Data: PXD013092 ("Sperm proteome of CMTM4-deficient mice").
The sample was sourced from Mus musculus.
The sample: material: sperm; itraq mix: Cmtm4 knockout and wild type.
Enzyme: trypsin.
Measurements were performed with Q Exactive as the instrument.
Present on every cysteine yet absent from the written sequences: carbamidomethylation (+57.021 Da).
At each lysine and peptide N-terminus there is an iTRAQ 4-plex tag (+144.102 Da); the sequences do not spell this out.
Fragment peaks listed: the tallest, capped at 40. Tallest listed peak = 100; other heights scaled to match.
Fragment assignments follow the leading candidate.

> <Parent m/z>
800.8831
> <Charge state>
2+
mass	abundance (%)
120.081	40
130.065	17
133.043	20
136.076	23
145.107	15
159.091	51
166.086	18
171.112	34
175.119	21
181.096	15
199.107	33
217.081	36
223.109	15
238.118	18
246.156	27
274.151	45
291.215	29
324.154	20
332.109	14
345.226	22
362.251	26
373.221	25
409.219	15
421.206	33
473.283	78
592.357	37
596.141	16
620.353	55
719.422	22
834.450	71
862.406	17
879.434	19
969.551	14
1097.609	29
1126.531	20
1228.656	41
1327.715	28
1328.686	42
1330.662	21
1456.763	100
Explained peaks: 166.09: y1 +F, 223.11: y2 +G, 324.15: y3 +T, 421.21: y4 +P, 345.23: b2 +SI, 473.28: b3 +Q, 620.35: b4 +F, 719.42: b5 +V, 834.45: b6 +D, 592.36: a4, 120.08: immonium F, 133.04: immonium C(cam), 159.09: immonium W
Putative IDs:
- SIQFVDWCPTGF (0.99)
Modified residues: only the fixed ones
Chemical formula: C72[13C]3H105N16[15N]O20S
Theoretical neutral mass: 1599.7514 Da
Mass error: +0.2 ppm
Intensity explained: 39%
Cleavages seen: 9 of 11
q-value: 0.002
Measured neutral mass: 1599.752 Da